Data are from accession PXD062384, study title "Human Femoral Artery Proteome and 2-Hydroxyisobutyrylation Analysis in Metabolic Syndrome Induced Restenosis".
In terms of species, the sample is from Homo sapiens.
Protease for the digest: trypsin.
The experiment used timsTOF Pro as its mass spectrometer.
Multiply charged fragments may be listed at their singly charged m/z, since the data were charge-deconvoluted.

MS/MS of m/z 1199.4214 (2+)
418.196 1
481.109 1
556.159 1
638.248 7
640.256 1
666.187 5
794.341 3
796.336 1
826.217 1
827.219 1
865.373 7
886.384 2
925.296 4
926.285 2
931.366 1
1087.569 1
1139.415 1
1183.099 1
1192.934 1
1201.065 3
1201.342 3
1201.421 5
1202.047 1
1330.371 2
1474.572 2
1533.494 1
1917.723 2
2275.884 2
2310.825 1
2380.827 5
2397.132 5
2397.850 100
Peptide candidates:
1. C[Cysteinyl]EEGQC[Carbamidomethyl]VC[Carbamidomethyl]DEGFAGVDC[Carbamidomethyl]SEK, weak
Identified fragments: 638.248 = y(5), 794.341 = y(7) +GV, 865.373 = y(8) +A, 1917.723 = y(17), 481.109 = b(3) +C[Cysteinyl]EE, 666.187 = b(5) +GQ, 826.217 = b(6) +C[Carbamidomethyl], 925.296 = b(7) +V, 1533.494 = b(12), 2397.850 = p, 827.219 = b(6) iso1